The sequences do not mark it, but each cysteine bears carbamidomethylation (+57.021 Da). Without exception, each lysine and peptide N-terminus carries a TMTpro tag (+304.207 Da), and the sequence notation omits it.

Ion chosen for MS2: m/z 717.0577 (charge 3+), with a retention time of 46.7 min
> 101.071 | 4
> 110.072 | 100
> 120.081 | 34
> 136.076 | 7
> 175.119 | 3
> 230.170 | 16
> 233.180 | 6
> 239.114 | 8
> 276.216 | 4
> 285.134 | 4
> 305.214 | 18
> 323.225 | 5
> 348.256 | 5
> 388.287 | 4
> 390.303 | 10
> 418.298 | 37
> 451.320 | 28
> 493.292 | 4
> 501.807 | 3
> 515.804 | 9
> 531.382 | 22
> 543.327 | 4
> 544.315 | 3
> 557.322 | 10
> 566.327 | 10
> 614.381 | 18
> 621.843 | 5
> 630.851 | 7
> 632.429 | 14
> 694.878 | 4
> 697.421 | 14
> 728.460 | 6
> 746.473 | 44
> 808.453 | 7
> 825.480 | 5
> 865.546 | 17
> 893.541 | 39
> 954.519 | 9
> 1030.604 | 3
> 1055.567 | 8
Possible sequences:
1) LITNFHTEQM(ox)YK (confidence 0.99)
Mods: oxidation on M10 | Elemental formula: C85[13C]14H155N19[15N]4O27S | Calculated monoisotopic mass: 2148.1535 Da | Explained intensity: 88% | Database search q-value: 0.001 | Source protein: Actin-related protein 2/3 complex subunit 4 (ARPC4, P59998) | Measured neutral mass: 2148.151 Da | Peptide ends: one end was not made by the enzyme | Order not fixed by the main ion series: none
Marked peaks:
- H immonium, 110.072
- b4, 746.473
- b5, 893.541
- b1, 418.298
- F immonium, 120.081
- y1, 451.320
- b2, 531.382
- y2, 614.381
- whole tag, 305.214
- a5, 865.546
- b3, 632.429
- y3-CH4SO, 697.421
- b7-H2O++, 557.322
- a1, 390.303
- b7++, 566.327
- b6++, 515.804
- y5-CH4SO, 954.519
- internal HT, 239.114
- y6-CH4SO, 1055.567
- b8++, 630.851
- Y immonium, 136.076
- b4-H2O, 728.460
- y4-CH4SO, 825.480
- b8-H2O++, 621.843
- b9++, 694.878
- internal FH, 285.134
- Q immonium, 101.071
- b6, 1030.604

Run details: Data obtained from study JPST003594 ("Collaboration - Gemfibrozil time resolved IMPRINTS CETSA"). The sample is from Homo sapiens. Time-resolved IMPRINTS-CETSA (thermal shift proteomics) study of PC3 prostate cancer cells treated with 1 mM gemfibrozil, to find proteins whose thermal stability changes over time after treatment. DMSO control and four treatment times (30 min, 2 h, 6 h, 12 h) in three biological replicates were TMT16-multiplexed per heating temperature and fractionated before LC-MS. Digestion was done with trypsin. These are HCD spectra acquired on Q Exactive.